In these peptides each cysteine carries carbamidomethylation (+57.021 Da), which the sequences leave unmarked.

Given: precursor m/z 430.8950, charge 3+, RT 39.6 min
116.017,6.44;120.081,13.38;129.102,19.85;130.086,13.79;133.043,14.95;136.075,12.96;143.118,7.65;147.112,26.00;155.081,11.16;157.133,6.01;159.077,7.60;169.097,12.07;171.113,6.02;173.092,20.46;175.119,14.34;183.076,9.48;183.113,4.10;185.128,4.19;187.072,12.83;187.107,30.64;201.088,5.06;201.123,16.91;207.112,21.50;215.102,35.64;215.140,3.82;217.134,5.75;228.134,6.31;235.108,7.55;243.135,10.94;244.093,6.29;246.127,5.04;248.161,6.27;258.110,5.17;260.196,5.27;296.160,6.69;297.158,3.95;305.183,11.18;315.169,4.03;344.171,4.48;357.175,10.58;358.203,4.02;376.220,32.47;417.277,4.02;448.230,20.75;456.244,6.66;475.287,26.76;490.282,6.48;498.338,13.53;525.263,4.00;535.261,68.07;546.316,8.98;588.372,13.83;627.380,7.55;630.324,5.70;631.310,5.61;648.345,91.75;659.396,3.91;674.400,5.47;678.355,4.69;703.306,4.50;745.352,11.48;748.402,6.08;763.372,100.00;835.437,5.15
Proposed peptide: LGGEVSCLVAGTK (confidence 99%)
Elemental formula: C54H95N15O19S
Error: -1.4 ppm
Intensity explained: 26%
Backbone bonds with an ion: 11 of 12
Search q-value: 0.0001
Fragment assignments:
- y1, 147.112
- y2, 248.161
- y3, 305.183
- y4, 376.220
- y5, 475.287
- y6, 588.372
- y7, 748.402
- y8, 835.437
- b2, 171.113
- b3, 228.134
- b4, 357.175
- b5, 456.244
- b7, 703.306
- y1-H2O, 129.102
- y1-NH3, 130.086
- y4-H2O, 358.203
- b6-H2O, 525.263
- a2, 143.118
- int(GGE), 244.093
- immonium C(cam), 133.043

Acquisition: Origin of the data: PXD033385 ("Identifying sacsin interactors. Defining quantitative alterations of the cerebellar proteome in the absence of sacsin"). Organisms in this study: Homo sapiens and Mus musculus. The sample: strain: C57BL/6; material: cerebellum; genotype: Sacs knockout; extract: whole tissue lysate (8 M urea); method: Orbitrap Exploris 480. Digestion was done with trypsin. The method of fragmentation was HCD.